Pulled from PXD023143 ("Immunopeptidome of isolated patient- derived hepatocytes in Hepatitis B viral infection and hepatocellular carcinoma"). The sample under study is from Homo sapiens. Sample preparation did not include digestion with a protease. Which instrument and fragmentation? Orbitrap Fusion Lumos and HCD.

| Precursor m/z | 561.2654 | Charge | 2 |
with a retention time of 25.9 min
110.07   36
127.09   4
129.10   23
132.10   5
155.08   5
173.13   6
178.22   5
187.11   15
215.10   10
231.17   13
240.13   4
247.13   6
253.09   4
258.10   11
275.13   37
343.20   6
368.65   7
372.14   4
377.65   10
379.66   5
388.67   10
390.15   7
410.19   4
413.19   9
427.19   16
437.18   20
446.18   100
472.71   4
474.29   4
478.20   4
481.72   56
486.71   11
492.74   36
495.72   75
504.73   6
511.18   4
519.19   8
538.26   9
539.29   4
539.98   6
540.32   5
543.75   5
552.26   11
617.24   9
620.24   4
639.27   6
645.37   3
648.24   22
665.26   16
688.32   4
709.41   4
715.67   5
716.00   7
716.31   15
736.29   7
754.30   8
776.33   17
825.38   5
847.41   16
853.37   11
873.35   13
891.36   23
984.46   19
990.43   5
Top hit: HHDEEKDVI - 0.99
Chemical formula: C47H72N14O18
Mass error: +1.2 ppm
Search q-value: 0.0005
Source protein: NADPH oxidase 2 (CYBB, P04839)
Organism: Homo sapiens
Fragment annotation: Imm-H (110.07), y1 (132.10), internal DV-CO (187.11), internal DV (215.10), y2 (231.17), a2 (247.13), internal HD (253.09), b2 (275.13), internal KDV (343.20), b3-H2O (372.14), b6-H2O 2+ (379.66), b6 2+ (388.67), b3 (390.15), b7-H2O 2+ (437.18), b7 2+ (446.18), y4 (474.29), b8-H2O 2+ (486.71), y8 2+ (492.74), b8 2+ (495.72), internal HDEE (511.18), b4 (519.19), prec-H2O 2+ (552.26), a5 (620.24), b5 (648.24), b6 (776.33), y7 (847.41), b7-H2O (873.35), b7 (891.36), y8 (984.46), b8 (990.43)